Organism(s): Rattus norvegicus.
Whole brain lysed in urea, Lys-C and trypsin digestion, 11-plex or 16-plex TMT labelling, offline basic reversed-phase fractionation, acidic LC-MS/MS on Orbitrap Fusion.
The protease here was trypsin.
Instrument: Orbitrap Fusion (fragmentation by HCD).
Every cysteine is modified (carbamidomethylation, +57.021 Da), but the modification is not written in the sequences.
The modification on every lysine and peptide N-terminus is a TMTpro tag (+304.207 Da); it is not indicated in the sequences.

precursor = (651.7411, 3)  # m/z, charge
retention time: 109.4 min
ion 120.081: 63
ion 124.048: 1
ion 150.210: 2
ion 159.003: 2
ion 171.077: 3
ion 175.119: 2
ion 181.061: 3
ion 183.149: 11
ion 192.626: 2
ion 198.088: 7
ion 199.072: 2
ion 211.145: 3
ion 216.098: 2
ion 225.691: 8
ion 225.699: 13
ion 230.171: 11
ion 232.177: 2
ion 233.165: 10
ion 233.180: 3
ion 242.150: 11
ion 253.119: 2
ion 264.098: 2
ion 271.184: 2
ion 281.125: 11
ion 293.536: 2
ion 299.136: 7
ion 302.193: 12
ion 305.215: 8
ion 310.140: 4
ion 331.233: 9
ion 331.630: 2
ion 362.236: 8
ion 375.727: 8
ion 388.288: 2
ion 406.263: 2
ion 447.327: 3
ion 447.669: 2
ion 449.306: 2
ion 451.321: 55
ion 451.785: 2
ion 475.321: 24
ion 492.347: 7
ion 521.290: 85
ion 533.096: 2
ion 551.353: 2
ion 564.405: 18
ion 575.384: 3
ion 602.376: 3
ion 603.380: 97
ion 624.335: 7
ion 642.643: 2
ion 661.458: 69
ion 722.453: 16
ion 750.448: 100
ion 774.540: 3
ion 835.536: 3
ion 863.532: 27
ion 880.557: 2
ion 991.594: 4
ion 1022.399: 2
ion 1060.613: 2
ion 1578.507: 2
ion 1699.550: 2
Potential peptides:
#1 GLQFIQSTLPLK: 0.99
PTMs: only the fixed ones | Cleavages seen: 10 of 11 | Protein: Zinc finger CCCH-type containing 7B (Zc3h7b, A0ABK0L6W0) | Protein positions: 23-34 | Organism: Rattus norvegicus | Precursor neutral mass: 1952.201 Da | Order not shown by the fragments: S7-T8
Labelled peaks:
120.081,immonium F
183.149,internal LP-CO
198.088,internal QS-H2O
211.145,internal LP
216.098,internal QS
242.150,internal LQ
305.215,intact tag
331.233,y3++
362.236,b1
447.327,a2
451.321,y1
475.321,b2
564.405,y2
575.384,a3
603.380,b3
661.458,y3
722.453,a4
750.448,b4
774.540,y4
835.536,a5
863.532,b5
991.594,b6
1060.613,b7-H2O